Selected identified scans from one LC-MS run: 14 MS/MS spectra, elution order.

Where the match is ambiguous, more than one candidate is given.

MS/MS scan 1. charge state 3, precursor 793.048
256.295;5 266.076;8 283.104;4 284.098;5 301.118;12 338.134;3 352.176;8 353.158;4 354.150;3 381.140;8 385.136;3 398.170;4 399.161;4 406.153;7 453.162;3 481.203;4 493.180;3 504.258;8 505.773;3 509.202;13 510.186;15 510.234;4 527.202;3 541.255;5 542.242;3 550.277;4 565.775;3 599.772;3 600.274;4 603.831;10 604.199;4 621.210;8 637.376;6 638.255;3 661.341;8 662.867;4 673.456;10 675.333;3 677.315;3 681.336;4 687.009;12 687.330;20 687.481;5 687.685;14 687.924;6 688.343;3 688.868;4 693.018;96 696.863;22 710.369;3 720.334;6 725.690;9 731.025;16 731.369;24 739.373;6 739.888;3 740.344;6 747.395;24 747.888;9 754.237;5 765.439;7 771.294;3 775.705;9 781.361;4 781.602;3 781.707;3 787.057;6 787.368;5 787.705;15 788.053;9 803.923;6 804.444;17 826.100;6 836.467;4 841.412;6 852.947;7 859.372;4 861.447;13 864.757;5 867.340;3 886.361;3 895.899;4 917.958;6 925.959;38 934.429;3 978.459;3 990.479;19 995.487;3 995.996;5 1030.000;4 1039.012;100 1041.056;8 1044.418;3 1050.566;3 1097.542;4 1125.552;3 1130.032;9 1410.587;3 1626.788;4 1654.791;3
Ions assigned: y10 = 1050.566; y11²⁺ +R = 603.831; y12²⁺ +D = 661.341; y13²⁺ +A = 696.863; y14²⁺ +T = 747.395; y15²⁺ +L = 803.923; y16²⁺ +D = 861.447; y17²⁺ +E = 925.959; y18²⁺ +E = 990.479; y19²⁺ +P = 1039.012; y20³⁺ +N = 731.025; b3 +EGN = 301.118; b4 +P = 398.170; b5 +E = 527.202; b7 +ED = 771.294; y13-NH3²⁺ = 688.343; y16-NH3²⁺ = 852.947; y19-H2O²⁺ = 1030.000; b3-H2O = 283.104; b4-NH3 = 381.140; b5-H2O = 509.202; b5-NH3 = 510.186; b8-NH3 = 867.340; b13-H2O = 1410.587; precursor-H2O³⁺ = 787.057; precursor-NH3³⁺ = 787.368
Peptide matches:
* EGNPEEDLTADRTNAQAAALYK (90%)

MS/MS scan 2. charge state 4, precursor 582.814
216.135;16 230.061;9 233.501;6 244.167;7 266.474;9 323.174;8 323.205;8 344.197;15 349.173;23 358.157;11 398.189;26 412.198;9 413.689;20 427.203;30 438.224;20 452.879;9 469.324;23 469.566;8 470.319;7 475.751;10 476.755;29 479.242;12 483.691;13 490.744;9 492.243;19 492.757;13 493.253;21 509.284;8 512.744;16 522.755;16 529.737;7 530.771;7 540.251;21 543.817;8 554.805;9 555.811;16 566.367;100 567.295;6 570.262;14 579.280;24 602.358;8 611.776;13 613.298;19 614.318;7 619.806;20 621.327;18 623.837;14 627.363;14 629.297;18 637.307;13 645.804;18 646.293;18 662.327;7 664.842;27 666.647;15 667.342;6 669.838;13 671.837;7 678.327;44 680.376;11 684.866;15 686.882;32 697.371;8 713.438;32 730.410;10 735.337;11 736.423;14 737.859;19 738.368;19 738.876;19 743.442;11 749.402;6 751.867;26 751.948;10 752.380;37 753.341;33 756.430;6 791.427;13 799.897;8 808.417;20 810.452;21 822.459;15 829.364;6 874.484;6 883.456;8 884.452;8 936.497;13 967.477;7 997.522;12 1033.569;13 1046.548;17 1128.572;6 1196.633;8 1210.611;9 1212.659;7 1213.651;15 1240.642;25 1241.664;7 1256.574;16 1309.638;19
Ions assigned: y2 +PK = 244.167; y5 +PPK = 566.367; y6 +F = 713.438; b5 = 570.262; b7 +C[+57.0215]V = 829.364; b11 = 1256.574; b12²⁺ +V = 678.327; b13²⁺ +F = 751.867; b14²⁺ +I = 808.417; b2-H2O = 230.061; b3-H2O = 358.157; b14-NH3²⁺ = 799.897
Peptide matches:
* C[+57.0215]SKPPC[+57.0215]VSRPSVFIFPPKPK (90%)

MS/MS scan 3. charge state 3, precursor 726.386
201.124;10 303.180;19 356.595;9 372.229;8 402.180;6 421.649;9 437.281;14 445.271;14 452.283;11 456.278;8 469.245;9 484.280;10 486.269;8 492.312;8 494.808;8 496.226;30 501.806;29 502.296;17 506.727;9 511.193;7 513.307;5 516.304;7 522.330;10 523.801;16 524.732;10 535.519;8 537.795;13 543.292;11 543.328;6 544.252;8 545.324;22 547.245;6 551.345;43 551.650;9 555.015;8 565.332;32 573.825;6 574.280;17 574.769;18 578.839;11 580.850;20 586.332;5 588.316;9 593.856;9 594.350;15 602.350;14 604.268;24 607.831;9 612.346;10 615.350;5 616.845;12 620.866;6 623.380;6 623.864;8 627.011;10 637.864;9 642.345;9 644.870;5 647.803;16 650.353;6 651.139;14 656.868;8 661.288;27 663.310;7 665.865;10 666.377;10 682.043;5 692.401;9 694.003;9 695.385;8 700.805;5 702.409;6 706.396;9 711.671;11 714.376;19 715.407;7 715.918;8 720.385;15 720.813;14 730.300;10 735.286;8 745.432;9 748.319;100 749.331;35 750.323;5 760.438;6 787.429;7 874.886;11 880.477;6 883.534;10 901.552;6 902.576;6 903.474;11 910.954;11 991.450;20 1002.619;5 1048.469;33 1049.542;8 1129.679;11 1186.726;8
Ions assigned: y3 +GAR = 303.180; y5 +ED = 547.245; y6 +G = 604.268; y7 +G = 661.288; y8 +S = 748.319; y11 +SGV = 991.450; y11²⁺ = 496.226; y12 +G = 1048.469; y12²⁺ = 524.732; y13²⁺ +V = 574.280; y14²⁺ +F = 647.803; y19²⁺ = 910.954; b8 = 883.534; b10 +FV = 1129.679; b10²⁺ = 565.332; b11²⁺ +G = 593.856; b13²⁺ +SG = 665.865; b14²⁺ +V = 715.407; b16²⁺ +SG = 787.429; b18²⁺ +GE = 880.477; y8-H2O = 730.300; b13-H2O²⁺ = 656.868; b14-H2O²⁺ = 706.396; a2 = 201.124; precursor-H2O³⁺ = 720.385
Peptide matches:
* DLKDKGILFVGSGVSGGEDGAR (90%)

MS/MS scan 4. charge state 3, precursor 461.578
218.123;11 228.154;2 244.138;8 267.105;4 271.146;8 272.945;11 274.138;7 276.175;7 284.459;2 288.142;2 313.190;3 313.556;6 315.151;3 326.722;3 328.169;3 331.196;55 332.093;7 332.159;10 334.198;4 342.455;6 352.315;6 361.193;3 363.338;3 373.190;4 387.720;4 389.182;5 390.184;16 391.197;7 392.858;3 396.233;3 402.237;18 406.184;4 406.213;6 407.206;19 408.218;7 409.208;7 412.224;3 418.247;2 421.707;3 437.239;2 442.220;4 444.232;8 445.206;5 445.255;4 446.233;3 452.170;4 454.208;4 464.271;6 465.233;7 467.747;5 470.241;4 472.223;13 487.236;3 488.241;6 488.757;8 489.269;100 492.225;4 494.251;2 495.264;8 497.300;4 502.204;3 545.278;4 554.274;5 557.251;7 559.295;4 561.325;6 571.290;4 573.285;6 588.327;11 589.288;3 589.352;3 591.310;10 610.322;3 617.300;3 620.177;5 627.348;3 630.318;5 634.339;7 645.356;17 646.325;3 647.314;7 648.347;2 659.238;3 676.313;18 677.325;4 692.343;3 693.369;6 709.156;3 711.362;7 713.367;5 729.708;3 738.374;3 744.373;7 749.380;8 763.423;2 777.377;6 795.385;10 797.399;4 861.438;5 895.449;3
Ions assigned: y3 +PSK = 331.196; y4 +A = 402.237; y5 +S = 489.269; y6 +V = 588.327; y7 +G = 645.356; y10²⁺ +PSF = 488.757; y11²⁺ +M = 554.274; b2 +FK = 276.175; b3 +M = 407.206; b6 +PSF = 738.374; b7 +G = 795.385; y3-H2O = 313.190; y7-H2O = 627.348; y9-H2O = 861.438; y11-H2O²⁺ = 545.278; b3-NH3 = 390.184; b4-NH3 = 487.236; b5-H2O = 573.285; b7-H2O = 777.377; PSF internal = 332.159; PSFG internal = 389.182; SFGV internal = 391.197
Peptide matches:
* FKMPSFGVSAPSK (99%)
Protein: PDZ domain-containing protein (JEQ12_008109, A0A835ZS56)

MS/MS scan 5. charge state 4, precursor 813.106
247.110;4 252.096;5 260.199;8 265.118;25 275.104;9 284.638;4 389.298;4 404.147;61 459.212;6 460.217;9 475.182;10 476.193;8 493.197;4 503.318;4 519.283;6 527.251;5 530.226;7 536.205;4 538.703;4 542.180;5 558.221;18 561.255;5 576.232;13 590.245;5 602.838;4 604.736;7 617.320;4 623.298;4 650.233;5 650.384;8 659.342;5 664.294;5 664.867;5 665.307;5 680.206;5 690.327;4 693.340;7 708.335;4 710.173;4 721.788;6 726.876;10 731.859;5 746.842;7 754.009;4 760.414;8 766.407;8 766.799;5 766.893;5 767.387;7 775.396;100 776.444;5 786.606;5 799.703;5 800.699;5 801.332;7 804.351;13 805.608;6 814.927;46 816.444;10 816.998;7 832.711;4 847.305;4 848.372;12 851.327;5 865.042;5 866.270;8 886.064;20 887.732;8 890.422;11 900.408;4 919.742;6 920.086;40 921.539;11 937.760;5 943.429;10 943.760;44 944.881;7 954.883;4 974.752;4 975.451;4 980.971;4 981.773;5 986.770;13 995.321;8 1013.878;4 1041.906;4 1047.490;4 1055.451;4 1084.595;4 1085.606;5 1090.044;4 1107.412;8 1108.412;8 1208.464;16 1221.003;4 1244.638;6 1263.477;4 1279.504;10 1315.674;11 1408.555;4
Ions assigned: y2 +LK = 260.199; y4 +DK = 503.318; y5 +F = 650.384; y8 +ATV = 921.539; y9 +Y = 1084.595; y10 +C[+57.0215] = 1244.638; y11 +A = 1315.674; y12²⁺ +H = 726.876; y13²⁺ +P = 775.396; y15²⁺ +DD = 890.422; y21³⁺ = 848.372; y22³⁺ +L = 886.064; y23³⁺ +T = 919.742; y24³⁺ +A = 943.429; b4 = 493.197; y13-NH3²⁺ = 766.893; y17-H2O²⁺ = 980.971; b2-H2O = 275.104; b3-H2O = 404.147; b4-H2O = 475.182; b5-H2O = 576.232; a2 = 265.118; TLED internal = 459.212; y9 isotope = 1085.606
Peptide matches:
* EYEATLEDC[+57.0215]C[+57.0215]AKDDPHAC[+57.0215]YATVFDKLK (99%)
Protein: Albumin (ALB, A0AC11AW34)

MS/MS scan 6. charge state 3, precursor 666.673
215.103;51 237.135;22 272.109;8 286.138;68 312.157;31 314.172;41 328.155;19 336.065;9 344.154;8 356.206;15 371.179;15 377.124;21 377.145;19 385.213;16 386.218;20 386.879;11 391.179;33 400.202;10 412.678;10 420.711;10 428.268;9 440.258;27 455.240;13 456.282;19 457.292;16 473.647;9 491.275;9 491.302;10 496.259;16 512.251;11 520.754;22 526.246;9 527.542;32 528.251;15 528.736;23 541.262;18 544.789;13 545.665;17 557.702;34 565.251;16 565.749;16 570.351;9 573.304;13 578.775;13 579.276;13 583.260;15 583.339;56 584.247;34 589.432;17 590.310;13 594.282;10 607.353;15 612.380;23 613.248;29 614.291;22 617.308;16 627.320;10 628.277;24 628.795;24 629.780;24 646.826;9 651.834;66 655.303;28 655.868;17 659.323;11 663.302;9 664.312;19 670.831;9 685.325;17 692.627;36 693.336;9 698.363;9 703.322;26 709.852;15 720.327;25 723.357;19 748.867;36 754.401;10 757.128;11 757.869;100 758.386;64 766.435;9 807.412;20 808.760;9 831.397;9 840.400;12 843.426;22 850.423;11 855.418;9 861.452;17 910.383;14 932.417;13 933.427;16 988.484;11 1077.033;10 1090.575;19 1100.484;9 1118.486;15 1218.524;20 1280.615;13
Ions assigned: y4 = 583.339; y5 +D = 698.363; y9²⁺ = 544.789; y11²⁺ +VD = 651.834; y13²⁺ +PD = 757.869; y14²⁺ +V = 807.412; b2 +VD = 215.103; b3 +V = 314.172; b4 +A = 385.213; y13-H2O²⁺ = 748.867; DVA internal = 286.138; VPD internal = 312.157
Peptide matches:
* VDVAVPDVDVHGPDWHLK (90%)

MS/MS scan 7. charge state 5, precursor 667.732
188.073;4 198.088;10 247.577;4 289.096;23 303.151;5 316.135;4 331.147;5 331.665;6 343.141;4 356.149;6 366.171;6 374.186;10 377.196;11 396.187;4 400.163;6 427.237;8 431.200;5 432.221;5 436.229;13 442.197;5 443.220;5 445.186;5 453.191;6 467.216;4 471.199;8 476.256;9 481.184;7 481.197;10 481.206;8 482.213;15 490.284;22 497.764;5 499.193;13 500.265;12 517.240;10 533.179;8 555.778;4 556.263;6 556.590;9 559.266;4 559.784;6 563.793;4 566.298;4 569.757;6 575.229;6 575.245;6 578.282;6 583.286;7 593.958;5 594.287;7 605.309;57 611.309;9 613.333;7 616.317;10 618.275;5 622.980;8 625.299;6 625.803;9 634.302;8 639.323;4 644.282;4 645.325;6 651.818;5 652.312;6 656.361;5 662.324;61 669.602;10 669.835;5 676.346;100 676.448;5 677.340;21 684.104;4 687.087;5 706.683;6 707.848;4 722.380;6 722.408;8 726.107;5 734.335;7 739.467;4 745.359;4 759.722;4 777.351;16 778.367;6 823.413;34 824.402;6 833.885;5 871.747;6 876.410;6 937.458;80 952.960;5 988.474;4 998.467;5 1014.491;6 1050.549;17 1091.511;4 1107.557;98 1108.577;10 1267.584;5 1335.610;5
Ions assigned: y3 +NFR = 436.229; y5 +PE = 662.324; y5²⁺ = 331.665; y6 +D = 777.351; y7 +V = 876.410; y9²⁺ +LH = 563.793; y13²⁺ = 833.885; y13³⁺ = 556.263; y14³⁺ +L = 593.958; y16²⁺ +SE = 998.467; y22³⁺ = 871.747; b3 +HLD = 366.171; b4 +D = 481.206; b5 +L = 594.287; b6 +K = 722.380; y11-H2O²⁺ = 676.346; b8-NH3²⁺ = 432.221; C[+57.0215]DKL internal = 517.240
Peptide matches:
* HLDDLKGTFAQLSELHC[+57.0215]DKLHVDPENFR (90%)

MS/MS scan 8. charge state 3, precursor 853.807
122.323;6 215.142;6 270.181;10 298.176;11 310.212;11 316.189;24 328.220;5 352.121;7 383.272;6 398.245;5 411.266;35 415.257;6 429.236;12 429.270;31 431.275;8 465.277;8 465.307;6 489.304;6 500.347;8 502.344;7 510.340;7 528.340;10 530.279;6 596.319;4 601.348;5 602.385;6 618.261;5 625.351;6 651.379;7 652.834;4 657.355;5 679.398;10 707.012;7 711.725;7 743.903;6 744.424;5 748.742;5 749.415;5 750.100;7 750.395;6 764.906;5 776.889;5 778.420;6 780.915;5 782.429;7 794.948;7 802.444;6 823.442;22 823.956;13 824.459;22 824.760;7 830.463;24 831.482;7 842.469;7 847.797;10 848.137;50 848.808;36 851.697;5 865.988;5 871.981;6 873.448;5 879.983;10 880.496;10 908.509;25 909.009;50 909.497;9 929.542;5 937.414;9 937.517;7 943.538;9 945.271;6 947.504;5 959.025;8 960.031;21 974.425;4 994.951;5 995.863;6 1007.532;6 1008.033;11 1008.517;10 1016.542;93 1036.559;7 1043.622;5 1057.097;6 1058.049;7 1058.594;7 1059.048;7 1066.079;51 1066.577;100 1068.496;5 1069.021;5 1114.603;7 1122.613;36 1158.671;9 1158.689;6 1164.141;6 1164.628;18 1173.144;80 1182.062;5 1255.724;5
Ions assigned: y5 = 489.304; y6 +L = 602.385; y8 +NN = 830.463; y9 +V = 929.542; y9²⁺ = 465.277; y15²⁺ = 794.948; y16²⁺ +G = 823.442; y17²⁺ +I = 879.983; y18²⁺ +G = 908.509; y19²⁺ +T = 959.025; y20²⁺ +D = 1016.542; y21²⁺ +V = 1066.079; y22²⁺ +L = 1122.613; y23²⁺ +T = 1173.144; y23³⁺ = 782.429; b2 +TL = 215.142; b3 +T = 316.189; b4 +L = 429.270; b5 +V = 528.340; b7 +DT = 744.424; y4-NH3 = 415.257; y20-H2O²⁺ = 1007.532; y20-NH3²⁺ = 1008.033; y23-H2O²⁺ = 1164.141; y23-NH3²⁺ = 1164.628; b3-H2O = 298.176; b4-H2O = 411.266; b6-H2O = 625.351; b13-H2O²⁺ = 657.355; b15-H2O²⁺ = 750.395; a5 = 500.347; precursor-H2O³⁺ = 847.797; precursor-NH3³⁺ = 848.137; TLVD internal = 429.236; y18²⁺ isotope = 909.009; y21²⁺ isotope = 1066.577
Peptide matches:
* TLTLVDTGIGMTKADLVNNLGTIAK (99%)

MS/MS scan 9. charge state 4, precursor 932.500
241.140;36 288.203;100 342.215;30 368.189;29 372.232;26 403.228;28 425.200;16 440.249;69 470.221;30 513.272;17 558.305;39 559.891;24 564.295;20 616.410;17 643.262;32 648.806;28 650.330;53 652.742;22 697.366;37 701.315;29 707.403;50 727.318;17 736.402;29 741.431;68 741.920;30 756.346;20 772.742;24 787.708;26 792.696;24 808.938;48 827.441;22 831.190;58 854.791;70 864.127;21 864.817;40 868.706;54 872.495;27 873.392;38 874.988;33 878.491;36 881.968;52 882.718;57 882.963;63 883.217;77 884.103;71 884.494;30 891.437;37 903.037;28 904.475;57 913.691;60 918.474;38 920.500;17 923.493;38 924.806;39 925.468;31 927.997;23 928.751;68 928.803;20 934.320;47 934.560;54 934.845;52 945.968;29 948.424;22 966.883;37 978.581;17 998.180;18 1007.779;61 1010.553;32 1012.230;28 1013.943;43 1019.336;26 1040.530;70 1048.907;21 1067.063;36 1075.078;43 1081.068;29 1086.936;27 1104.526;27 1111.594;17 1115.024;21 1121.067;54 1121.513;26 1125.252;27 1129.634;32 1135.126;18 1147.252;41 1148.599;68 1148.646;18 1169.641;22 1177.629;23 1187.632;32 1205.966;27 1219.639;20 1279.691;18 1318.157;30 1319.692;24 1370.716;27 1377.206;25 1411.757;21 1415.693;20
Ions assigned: y2 +LR = 288.203; y3 +D = 403.228; y7 = 741.431; y8 +H = 878.491; y13²⁺ = 697.366; y21³⁺ = 736.402; y27³⁺ = 934.845; y29³⁺ +LN = 1010.553; y30³⁺ +D = 1048.907; b5 = 470.221; b9 = 925.468; b34³⁺ = 1147.252; b11-H2O = 1148.646; precursor-H2O⁴⁺ = 927.997
Peptide matches:
* ISGPDLDLNLKGPSLKGDLDVSVPSMTVHAPGLDLR (90%)

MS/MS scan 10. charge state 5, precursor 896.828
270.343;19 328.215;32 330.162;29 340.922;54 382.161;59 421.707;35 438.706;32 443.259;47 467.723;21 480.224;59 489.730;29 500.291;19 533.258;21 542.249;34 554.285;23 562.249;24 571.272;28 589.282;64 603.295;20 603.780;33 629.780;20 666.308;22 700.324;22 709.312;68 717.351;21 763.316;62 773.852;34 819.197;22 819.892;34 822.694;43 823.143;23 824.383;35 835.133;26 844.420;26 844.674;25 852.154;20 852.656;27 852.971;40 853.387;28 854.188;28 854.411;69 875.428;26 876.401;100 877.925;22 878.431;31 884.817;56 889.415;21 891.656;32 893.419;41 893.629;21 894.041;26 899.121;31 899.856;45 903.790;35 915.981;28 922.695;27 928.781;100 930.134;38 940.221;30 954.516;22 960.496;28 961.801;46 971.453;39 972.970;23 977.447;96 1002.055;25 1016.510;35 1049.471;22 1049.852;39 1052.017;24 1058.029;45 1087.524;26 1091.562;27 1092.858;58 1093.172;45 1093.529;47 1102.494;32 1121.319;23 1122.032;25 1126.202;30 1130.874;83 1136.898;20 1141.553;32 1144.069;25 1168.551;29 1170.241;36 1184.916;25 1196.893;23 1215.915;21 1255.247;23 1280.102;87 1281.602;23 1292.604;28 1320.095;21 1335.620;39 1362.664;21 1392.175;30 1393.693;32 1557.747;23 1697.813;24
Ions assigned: y5 = 589.282; y12²⁺ = 700.324; y13²⁺ +F = 773.852; y14²⁺ +T = 824.383; y16²⁺ +FF = 971.453; y21³⁺ = 853.387; y23²⁺ +PK = 1392.175; y28³⁺ = 1130.874; y29³⁺ +L = 1168.551; b6 = 763.316; b6²⁺ = 382.161; b7 +L = 876.401; b7²⁺ = 438.706; b8 +T = 977.447; b10²⁺ +LD = 603.295; b14 = 1697.813; b19²⁺ = 1141.553; y5-H2O = 571.272; b8-H2O²⁺ = 480.224; b12-H2O²⁺ = 709.312; b15-NH3²⁺ = 889.415; precursor-NH3⁵⁺ = 893.419; DLT internal = 330.162
Peptide matches:
* RPC[+57.0215]FSDLTLDETYVPKPFDEKFFTFHADIC[+57.0215]TLPDTEK (90%)

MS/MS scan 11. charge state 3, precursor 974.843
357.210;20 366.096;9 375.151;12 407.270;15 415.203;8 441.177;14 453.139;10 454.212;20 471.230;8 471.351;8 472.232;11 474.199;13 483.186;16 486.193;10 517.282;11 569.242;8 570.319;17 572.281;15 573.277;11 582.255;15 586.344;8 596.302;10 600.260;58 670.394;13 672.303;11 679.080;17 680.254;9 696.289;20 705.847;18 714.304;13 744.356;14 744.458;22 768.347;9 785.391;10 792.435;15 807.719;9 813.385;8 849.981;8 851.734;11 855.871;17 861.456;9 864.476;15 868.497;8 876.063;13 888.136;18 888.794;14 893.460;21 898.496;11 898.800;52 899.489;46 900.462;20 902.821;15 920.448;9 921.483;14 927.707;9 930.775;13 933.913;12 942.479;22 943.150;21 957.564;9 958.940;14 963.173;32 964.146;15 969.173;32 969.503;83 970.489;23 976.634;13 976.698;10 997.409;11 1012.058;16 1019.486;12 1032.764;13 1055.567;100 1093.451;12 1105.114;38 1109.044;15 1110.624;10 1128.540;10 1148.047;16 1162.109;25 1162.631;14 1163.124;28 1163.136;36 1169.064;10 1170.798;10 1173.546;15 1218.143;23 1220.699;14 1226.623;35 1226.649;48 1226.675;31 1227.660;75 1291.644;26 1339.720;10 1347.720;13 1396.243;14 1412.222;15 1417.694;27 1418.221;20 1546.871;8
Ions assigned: y3 +IFK = 407.270; y4 +Y = 570.319; y7 +QVA = 868.497; y11²⁺ = 670.394; y15²⁺ = 898.496; y17²⁺ +NL = 1012.058; y18²⁺ +S = 1055.567; y19²⁺ +V = 1105.114; y20²⁺ +N = 1162.109; y21²⁺ +E = 1226.649; y23²⁺ +NQ = 1347.720; y23³⁺ = 898.800; y24²⁺ +E = 1412.222; b5 = 600.260; b6 +N = 714.304; b7 +V = 813.385; b11 = 1226.623; y10-H2O = 1220.699; y21-NH3²⁺ = 1218.143; b5-H2O = 582.255; b6-H2O = 696.289; b9-NH3 = 997.409; b18-NH3²⁺ = 1019.486; precursor-NH3³⁺ = 969.173; NQEN internal = 486.193; precursor-NH3³⁺ isotope = 969.503
Peptide matches:
* VENQENVSNLVIEDTELKQVAYIFK (99%)

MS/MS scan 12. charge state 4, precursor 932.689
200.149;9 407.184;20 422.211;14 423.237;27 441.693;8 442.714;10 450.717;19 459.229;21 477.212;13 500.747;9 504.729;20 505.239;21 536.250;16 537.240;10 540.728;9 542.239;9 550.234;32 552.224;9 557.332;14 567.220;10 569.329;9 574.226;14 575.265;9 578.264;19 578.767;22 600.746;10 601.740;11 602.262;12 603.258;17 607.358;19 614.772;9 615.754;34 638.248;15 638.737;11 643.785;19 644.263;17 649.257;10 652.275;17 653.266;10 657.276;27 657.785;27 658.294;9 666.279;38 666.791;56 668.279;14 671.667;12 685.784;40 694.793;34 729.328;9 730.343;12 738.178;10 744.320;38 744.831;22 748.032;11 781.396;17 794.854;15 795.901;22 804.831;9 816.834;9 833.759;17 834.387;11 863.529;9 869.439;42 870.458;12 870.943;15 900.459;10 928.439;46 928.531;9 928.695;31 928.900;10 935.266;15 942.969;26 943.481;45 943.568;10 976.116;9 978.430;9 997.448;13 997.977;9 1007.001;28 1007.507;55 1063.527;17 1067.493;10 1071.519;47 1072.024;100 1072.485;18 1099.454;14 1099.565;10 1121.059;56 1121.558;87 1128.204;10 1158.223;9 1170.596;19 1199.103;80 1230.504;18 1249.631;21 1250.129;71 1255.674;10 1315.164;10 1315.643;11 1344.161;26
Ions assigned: y10²⁺ = 557.332; y14²⁺ = 795.901; y15²⁺ +F = 869.439; y16²⁺ +F = 942.969; y17²⁺ +Q = 1007.001; y17³⁺ = 671.667; y18²⁺ +E = 1071.519; y19²⁺ +V = 1121.059; y20²⁺ +V = 1170.596; y21²⁺ +G = 1199.103; y22²⁺ +T = 1249.631; y23²⁺ +M = 1315.164; b4 = 423.237; b6 +AL = 607.358; b10 = 1099.454; b10²⁺ = 550.234; b11 +M = 1230.504; b11²⁺ = 615.754; b12²⁺ +T = 666.279; b13²⁺ +G = 694.793; b14²⁺ +V = 744.320; y11-H2O = 1255.674; b12-H2O²⁺ = 657.276; b13-H2O²⁺ = 685.784; precursor-NH3⁴⁺ = 928.439; PEKTL internal = 569.329; precursor-NH3⁴⁺ isotope = 928.695; y17²⁺ isotope = 1007.507; y18²⁺ isotope = 1072.024; y19²⁺ isotope = 1121.558
Peptide matches:
* AIHTALDC[+57.0215]C[+57.0215]GMTGVVEQFFTDTC[+57.0215]PEKTLVEGLK (90%)

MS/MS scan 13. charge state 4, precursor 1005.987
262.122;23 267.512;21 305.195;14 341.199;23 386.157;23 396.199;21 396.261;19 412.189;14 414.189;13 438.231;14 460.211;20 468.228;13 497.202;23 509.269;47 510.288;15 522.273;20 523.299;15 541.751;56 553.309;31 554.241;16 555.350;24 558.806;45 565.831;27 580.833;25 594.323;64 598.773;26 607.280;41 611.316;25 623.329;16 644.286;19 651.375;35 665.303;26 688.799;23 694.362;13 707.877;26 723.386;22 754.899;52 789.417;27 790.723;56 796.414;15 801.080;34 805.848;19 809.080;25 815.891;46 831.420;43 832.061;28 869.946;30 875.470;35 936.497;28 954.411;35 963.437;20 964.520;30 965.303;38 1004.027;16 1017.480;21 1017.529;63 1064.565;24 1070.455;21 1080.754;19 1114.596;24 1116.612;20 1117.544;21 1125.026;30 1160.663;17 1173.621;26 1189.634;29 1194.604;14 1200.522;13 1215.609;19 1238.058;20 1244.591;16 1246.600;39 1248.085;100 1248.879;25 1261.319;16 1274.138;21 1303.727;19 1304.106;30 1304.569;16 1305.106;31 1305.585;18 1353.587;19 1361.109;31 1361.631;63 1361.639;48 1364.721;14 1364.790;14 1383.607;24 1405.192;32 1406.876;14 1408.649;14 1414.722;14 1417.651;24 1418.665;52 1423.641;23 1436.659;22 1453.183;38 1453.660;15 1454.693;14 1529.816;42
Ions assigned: y3 +HGK = 341.199; y9²⁺ = 541.751; y10²⁺ +M = 607.280; y11²⁺ +Y = 688.799; y21²⁺ = 1304.106; y22²⁺ +N = 1361.109; y23²⁺ +I = 1417.651; y24²⁺ +A = 1453.183; y32³⁺ = 1244.591; b8 = 789.417; b10 +DI = 1017.529; b10²⁺ = 509.269; b11 +V = 1116.612; b11²⁺ = 558.806; b12²⁺ +A = 594.323; b14²⁺ +IN = 707.877; b15 +D = 1529.816; y20-NH3²⁺ = 1238.058; y23-H2O²⁺ = 1408.649; PFIDLH internal = 723.386
Peptide matches:
* AAFNTGKVDIVAINDPFIDLHYMVYMFQYDSTHGK (90%)

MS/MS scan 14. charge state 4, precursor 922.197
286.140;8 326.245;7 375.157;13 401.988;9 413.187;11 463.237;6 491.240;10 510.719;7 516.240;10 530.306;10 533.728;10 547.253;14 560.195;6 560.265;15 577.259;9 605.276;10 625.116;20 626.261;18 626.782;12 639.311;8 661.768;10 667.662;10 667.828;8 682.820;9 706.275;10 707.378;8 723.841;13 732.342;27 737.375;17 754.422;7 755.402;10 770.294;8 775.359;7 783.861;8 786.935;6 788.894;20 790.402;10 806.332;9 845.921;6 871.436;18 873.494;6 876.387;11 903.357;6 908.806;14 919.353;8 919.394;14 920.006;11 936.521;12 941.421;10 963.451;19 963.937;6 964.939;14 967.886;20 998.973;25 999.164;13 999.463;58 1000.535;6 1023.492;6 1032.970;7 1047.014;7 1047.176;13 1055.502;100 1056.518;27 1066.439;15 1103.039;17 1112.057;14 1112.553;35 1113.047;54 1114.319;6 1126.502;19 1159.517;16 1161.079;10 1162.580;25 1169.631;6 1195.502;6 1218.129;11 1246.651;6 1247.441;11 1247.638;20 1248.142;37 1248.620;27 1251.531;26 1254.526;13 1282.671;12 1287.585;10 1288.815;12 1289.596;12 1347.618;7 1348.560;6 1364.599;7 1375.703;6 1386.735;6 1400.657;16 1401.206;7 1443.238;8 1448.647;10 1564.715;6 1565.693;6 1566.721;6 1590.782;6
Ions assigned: y7 = 871.436; y8²⁺ +C[+57.0215] = 516.240; y9 +Q = 1159.517; y10 +Q = 1287.585; y11 +L = 1400.657; y15²⁺ = 963.451; y16²⁺ +A = 998.973; y17²⁺ +I = 1055.502; y18²⁺ +L = 1112.057; y20²⁺ +LV = 1218.129; y21²⁺ +G = 1246.651; y26³⁺ = 1047.176; b5 = 547.253; b8 +EEN = 919.394; b9 +F = 1066.439; b11 +QG = 1251.531; b12 +L = 1364.599; y17-NH3²⁺ = 1047.014; y18-H2O²⁺ = 1103.039; y23-NH3²⁺ = 1375.703; DLG internal = 286.140; LVL internal = 326.245; PFDEH internal = 626.261; y18²⁺ isotope = 1112.553; y18²⁺ 2nd isotope = 1113.047
Peptide matches:
* FNDLGEENFQGLVLIAFSQYLQQC[+57.0215]PFDEHVK (99%)

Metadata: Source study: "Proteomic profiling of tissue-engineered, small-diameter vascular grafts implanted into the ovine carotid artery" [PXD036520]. The sample is from Ovis aries. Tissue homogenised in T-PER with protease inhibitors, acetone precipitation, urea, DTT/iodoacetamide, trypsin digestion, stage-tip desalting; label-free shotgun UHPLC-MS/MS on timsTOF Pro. Protease for the digest: trypsin. These spectra were measured on timsTOF Pro.